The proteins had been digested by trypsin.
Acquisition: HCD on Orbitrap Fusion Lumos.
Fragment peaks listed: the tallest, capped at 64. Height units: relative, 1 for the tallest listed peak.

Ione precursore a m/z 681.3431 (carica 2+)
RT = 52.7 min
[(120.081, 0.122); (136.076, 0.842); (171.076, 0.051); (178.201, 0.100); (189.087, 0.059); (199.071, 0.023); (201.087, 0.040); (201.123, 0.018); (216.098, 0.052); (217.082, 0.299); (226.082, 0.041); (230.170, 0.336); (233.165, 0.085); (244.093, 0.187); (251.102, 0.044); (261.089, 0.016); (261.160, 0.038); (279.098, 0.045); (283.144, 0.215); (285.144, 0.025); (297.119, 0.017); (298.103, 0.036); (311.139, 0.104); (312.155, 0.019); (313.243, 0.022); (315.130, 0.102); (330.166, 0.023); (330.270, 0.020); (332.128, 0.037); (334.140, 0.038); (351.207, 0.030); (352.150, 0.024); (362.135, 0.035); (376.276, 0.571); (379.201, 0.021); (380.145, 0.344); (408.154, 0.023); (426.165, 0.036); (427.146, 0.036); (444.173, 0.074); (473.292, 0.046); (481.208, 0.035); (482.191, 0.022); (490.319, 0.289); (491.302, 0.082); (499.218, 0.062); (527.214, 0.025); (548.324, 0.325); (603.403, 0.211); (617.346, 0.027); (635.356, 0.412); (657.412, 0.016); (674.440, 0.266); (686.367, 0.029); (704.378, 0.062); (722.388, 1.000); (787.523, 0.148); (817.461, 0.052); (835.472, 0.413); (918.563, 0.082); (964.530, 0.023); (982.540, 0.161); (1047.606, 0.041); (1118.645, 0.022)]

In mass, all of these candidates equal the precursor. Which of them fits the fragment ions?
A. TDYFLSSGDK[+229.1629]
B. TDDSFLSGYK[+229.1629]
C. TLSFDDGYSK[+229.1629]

TDYFLSSGDK[+229.1629], option A. Counting the matched b and y ions gives 10 for A, 2 for B and 1 for C.

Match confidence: 0.99
Peaks accounted for: immonium F = 120.081, immonium Y = 136.076, a2 = 189.087, b2-H2O = 199.071, LS internal = 201.123, b2 = 217.082, whole tag = 230.170, FL-CO internal = 233.165, DY-CO internal = 251.102, FL internal = 261.160, DY internal = 279.098, YF-CO internal = 283.144, YF internal = 311.139, a3 = 352.150, b3-H2O = 362.135, y1 = 376.276, b3 = 380.145, DYF internal = 426.165, y2-H2O = 473.292, y2 = 491.302, a4 = 499.218, b4 = 527.214, y3 = 548.324, y4-H2O = 617.346, y4 = 635.356, y5-H2O = 704.378, y5 = 722.388, y6-H2O = 817.461, y6 = 835.472, y7-H2O = 964.530, y7 = 982.540